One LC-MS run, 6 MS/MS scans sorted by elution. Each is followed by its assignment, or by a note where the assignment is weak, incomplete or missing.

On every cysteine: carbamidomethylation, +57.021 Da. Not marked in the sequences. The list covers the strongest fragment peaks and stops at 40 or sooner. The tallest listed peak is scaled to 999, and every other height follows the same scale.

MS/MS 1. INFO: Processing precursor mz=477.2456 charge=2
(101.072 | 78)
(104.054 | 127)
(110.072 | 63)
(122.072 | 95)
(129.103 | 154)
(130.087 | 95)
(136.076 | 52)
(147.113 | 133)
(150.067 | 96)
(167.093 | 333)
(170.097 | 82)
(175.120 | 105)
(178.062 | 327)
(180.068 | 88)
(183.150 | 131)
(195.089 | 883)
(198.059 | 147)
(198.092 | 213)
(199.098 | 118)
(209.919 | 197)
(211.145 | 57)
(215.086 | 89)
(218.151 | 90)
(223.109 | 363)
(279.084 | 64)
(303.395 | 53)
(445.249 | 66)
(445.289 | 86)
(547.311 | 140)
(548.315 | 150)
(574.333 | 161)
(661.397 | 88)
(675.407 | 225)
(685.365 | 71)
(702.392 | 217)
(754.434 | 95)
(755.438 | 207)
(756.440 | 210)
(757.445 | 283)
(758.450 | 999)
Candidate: M[Oxidation]MKETVAK, probability 55%; else MM[Oxidation]KETVAK, probability 35%
The doubt is over which residue is modified.
Fragment annotation (best match):
(101.072 | 78) <?>
(104.054 | 127) <imm. M>
(110.072 | 63) <?>
(122.072 | 95) <?>
(129.103 | 154) <y1-H2O>
(130.087 | 95) <y1-NH3>
(136.076 | 52) <?>
(147.113 | 133) <y1>
(150.067 | 96) <?>
(167.093 | 333) <?>
(170.097 | 82) <?>
(175.120 | 105) <?>
(178.062 | 327) <?>
(180.068 | 88) <?>
(183.150 | 131) <?>
(195.089 | 883) <?>
(198.059 | 147) <?>
(198.092 | 213) <?>
(199.098 | 118) <?>
(209.919 | 197) <?>
(211.145 | 57) <?>
(215.086 | 89) <b2-CH4SO>
(218.151 | 90) <y2>
(223.109 | 363) <?>
(279.084 | 64) <b2>
(303.395 | 53) <?>
(445.249 | 66) <precursor-CH4SO 2+>
(445.289 | 86) <?>
(547.311 | 140) <y5>
(548.315 | 150) <?>
(574.333 | 161) <?>
(661.397 | 88) <?>
(675.407 | 225) <y6>
(685.365 | 71) <?>
(702.392 | 217) <?>
(754.434 | 95) <?>
(755.438 | 207) <?>
(756.440 | 210) <?>
(757.445 | 283) <?>
(758.450 | 999) <?>

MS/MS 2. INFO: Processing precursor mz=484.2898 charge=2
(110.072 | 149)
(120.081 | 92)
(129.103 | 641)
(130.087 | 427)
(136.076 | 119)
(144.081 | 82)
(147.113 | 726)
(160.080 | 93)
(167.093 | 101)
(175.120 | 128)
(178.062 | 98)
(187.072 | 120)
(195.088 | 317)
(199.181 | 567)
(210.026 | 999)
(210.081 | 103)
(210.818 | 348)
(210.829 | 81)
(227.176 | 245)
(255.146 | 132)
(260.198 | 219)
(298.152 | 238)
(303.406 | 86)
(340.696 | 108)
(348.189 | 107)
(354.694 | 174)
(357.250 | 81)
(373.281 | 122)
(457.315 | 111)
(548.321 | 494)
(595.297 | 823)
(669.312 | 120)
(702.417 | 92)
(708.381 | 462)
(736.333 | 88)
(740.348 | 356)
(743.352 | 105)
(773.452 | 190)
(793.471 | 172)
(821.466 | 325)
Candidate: VRSHDLLK, probability 90%
Fragment annotation:
(110.072 | 149) <imm. H>
(120.081 | 92) <?>
(129.103 | 641) <y1-H2O>
(130.087 | 427) <y1-NH3>
(136.076 | 119) <?>
(144.081 | 82) <?>
(147.113 | 726) <y1>
(160.080 | 93) <?>
(167.093 | 101) <?>
(175.120 | 128) <?>
(178.062 | 98) <?>
(187.072 | 120) <?>
(195.088 | 317) <?>
(199.181 | 567) <?>
(210.026 | 999) <?>
(210.081 | 103) <?>
(210.818 | 348) <?>
(210.829 | 81) <?>
(227.176 | 245) <?>
(255.146 | 132) <?>
(260.198 | 219) <y2>
(298.152 | 238) <b5 2+>
(303.406 | 86) <?>
(340.696 | 108) <?>
(348.189 | 107) <y6-NH3 2+>
(354.694 | 174) <b6 2+>
(357.250 | 81) <?>
(373.281 | 122) <y3>
(457.315 | 111) <?>
(548.321 | 494) <?>
(595.297 | 823) <b5>
(669.312 | 120) <?>
(702.417 | 92) <?>
(708.381 | 462) <b6>
(736.333 | 88) <?>
(740.348 | 356) <?>
(743.352 | 105) <?>
(773.452 | 190) <?>
(793.471 | 172) <a7>
(821.466 | 325) <b7>

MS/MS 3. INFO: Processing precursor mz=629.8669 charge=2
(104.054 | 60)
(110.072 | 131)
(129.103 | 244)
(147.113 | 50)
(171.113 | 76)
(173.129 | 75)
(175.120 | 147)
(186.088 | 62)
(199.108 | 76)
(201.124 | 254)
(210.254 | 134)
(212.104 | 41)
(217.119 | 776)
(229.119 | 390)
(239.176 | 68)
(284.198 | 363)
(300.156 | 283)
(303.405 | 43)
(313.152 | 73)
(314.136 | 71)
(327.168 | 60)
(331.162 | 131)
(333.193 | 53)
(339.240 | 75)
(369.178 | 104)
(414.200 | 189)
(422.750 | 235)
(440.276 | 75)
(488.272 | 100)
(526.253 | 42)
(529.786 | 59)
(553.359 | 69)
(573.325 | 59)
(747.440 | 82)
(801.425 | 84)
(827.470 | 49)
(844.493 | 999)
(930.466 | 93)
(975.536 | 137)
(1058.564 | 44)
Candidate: IGIMPGHIHKR, probability 99%
Fragment annotation:
(104.054 | 60) <imm. M>
(110.072 | 131) <imm. H>
(129.103 | 244) <?>
(147.113 | 50) <?>
(171.113 | 76) <b2>
(173.129 | 75) <?>
(175.120 | 147) <y1>
(186.088 | 62) <?>
(199.108 | 76) <?>
(201.124 | 254) <?>
(210.254 | 134) <?>
(212.104 | 41) <?>
(217.119 | 776) <?>
(229.119 | 390) <?>
(239.176 | 68) <?>
(284.198 | 363) <b3>
(300.156 | 283) <?>
(303.405 | 43) <?>
(313.152 | 73) <?>
(314.136 | 71) <?>
(327.168 | 60) <?>
(331.162 | 131) <?>
(333.193 | 53) <?>
(339.240 | 75) <?>
(369.178 | 104) <?>
(414.200 | 189) <?>
(422.750 | 235) <y7 2+>
(440.276 | 75) <y3>
(488.272 | 100) <y8 2+>
(526.253 | 42) <?>
(529.786 | 59) <?>
(553.359 | 69) <y4>
(573.325 | 59) <y10 2+>
(747.440 | 82) <y6>
(801.425 | 84) <?>
(827.470 | 49) <y7-NH3>
(844.493 | 999) <y7>
(930.466 | 93) <?>
(975.536 | 137) <y8>
(1058.564 | 44) <?>

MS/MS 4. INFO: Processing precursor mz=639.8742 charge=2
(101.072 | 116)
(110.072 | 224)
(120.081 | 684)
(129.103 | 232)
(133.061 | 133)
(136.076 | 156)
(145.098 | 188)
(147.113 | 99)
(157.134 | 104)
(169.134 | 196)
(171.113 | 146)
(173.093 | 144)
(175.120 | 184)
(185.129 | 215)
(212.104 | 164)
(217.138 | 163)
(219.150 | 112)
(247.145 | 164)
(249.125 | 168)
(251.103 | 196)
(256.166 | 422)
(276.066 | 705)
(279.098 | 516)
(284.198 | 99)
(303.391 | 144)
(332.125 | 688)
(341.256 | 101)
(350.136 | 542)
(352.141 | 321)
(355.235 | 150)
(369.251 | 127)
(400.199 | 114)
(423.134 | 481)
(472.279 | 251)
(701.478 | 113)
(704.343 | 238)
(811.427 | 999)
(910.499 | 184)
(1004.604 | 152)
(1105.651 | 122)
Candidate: LAALVPTMVAHR, probability 90%
Fragment annotation:
(101.072 | 116) <?>
(110.072 | 224) <imm. H>
(120.081 | 684) <?>
(129.103 | 232) <?>
(133.061 | 133) <?>
(136.076 | 156) <?>
(145.098 | 188) <?>
(147.113 | 99) <?>
(157.134 | 104) <a2>
(169.134 | 196) <?>
(171.113 | 146) <?>
(173.093 | 144) <?>
(175.120 | 184) <y1>
(185.129 | 215) <b2>
(212.104 | 164) <?>
(217.138 | 163) <?>
(219.150 | 112) <?>
(247.145 | 164) <?>
(249.125 | 168) <?>
(251.103 | 196) <?>
(256.166 | 422) <b3>
(276.066 | 705) <?>
(279.098 | 516) <?>
(284.198 | 99) <internal-ALV>
(303.391 | 144) <?>
(332.125 | 688) <?>
(341.256 | 101) <a4>
(350.136 | 542) <?>
(352.141 | 321) <?>
(355.235 | 150) <internal-AALV>
(369.251 | 127) <b4>
(400.199 | 114) <?>
(423.134 | 481) <?>
(472.279 | 251) <?>
(701.478 | 113) <?>
(704.343 | 238) <?>
(811.427 | 999) <y7>
(910.499 | 184) <y8>
(1004.604 | 152) <?>
(1105.651 | 122) <?>

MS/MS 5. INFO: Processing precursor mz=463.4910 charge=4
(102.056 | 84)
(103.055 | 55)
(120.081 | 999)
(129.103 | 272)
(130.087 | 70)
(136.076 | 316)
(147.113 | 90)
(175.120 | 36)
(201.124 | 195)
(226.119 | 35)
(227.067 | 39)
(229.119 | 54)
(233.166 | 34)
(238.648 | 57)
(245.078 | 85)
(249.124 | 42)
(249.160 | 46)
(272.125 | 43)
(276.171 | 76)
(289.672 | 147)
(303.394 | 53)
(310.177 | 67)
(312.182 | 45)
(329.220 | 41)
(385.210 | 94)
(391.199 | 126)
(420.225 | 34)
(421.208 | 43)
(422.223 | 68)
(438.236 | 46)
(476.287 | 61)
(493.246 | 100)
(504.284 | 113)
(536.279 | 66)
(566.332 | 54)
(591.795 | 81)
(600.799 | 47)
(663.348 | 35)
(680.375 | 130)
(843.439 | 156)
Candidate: FKDIFEDLYNKQYK, probability 99%
Fragment annotation:
(102.056 | 84) <imm. E>
(103.055 | 55) <?>
(120.081 | 999) <imm. F>
(129.103 | 272) <y1-H2O>
(130.087 | 70) <y1-NH3>
(136.076 | 316) <imm. Y>
(147.113 | 90) <y1>
(175.120 | 36) <?>
(201.124 | 195) <internal-DI-CO>
(226.119 | 35) <?>
(227.067 | 39) <internal-ED-H2O>
(229.119 | 54) <internal-DI>
(233.166 | 34) <?>
(238.648 | 57) <?>
(245.078 | 85) <internal-ED>
(249.124 | 42) <?>
(249.160 | 46) <?>
(272.125 | 43) <?>
(276.171 | 76) <b2>
(289.672 | 147) <?>
(303.394 | 53) <?>
(310.177 | 67) <y2>
(312.182 | 45) <?>
(329.220 | 41) <?>
(385.210 | 94) <?>
(391.199 | 126) <b3>
(420.225 | 34) <y3-H2O>
(421.208 | 43) <y3-NH3>
(422.223 | 68) <y6 2+>
(438.236 | 46) <y3>
(476.287 | 61) <a4>
(493.246 | 100) <?>
(504.284 | 113) <b4>
(536.279 | 66) <y8 2+>
(566.332 | 54) <y4>
(591.795 | 81) <y9-H2O 2+>
(600.799 | 47) <y9 2+>
(663.348 | 35) <y5-NH3>
(680.375 | 130) <y5>
(843.439 | 156) <y6>

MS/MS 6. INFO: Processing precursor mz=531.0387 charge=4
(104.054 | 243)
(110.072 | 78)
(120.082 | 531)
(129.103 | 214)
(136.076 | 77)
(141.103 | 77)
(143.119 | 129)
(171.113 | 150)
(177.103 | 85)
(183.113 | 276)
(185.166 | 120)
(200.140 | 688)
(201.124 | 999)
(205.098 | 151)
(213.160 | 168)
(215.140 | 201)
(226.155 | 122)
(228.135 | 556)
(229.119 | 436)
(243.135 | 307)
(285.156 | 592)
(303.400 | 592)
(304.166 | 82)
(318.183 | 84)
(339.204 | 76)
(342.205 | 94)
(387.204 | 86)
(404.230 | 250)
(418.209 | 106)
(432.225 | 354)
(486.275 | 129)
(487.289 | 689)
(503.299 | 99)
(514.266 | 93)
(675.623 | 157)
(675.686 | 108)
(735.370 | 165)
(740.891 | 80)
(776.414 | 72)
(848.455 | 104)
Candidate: DLLEVADTLGHATQAVPKDK, probability 90%
Fragment annotation:
(104.054 | 243) <?>
(110.072 | 78) <imm. H>
(120.082 | 531) <?>
(129.103 | 214) <y1-H2O>
(136.076 | 77) <?>
(141.103 | 77) <?>
(143.119 | 129) <?>
(171.113 | 150) <?>
(177.103 | 85) <?>
(183.113 | 276) <?>
(185.166 | 120) <?>
(200.140 | 688) <?>
(201.124 | 999) <a2>
(205.098 | 151) <?>
(213.160 | 168) <?>
(215.140 | 201) <?>
(226.155 | 122) <?>
(228.135 | 556) <?>
(229.119 | 436) <b2>
(243.135 | 307) <?>
(285.156 | 592) <?>
(303.400 | 592) <?>
(304.166 | 82) <?>
(318.183 | 84) <?>
(339.204 | 76) <?>
(342.205 | 94) <b3>
(387.204 | 86) <?>
(404.230 | 250) <?>
(418.209 | 106) <?>
(432.225 | 354) <?>
(486.275 | 129) <?>
(487.289 | 689) <y4>
(503.299 | 99) <?>
(514.266 | 93) <?>
(675.623 | 157) <?>
(675.686 | 108) <?>
(735.370 | 165) <?>
(740.891 | 80) <y14 2+>
(776.414 | 72) <y15 2+>
(848.455 | 104) <?>

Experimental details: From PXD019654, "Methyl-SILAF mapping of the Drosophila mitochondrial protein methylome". The sample comes from Drosophila melanogaster. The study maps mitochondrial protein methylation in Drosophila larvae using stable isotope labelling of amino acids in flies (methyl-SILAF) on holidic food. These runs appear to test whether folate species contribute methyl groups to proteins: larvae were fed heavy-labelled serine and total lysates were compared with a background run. Protein digestion was performed with trypsin. Precursors were fragmented using HCD.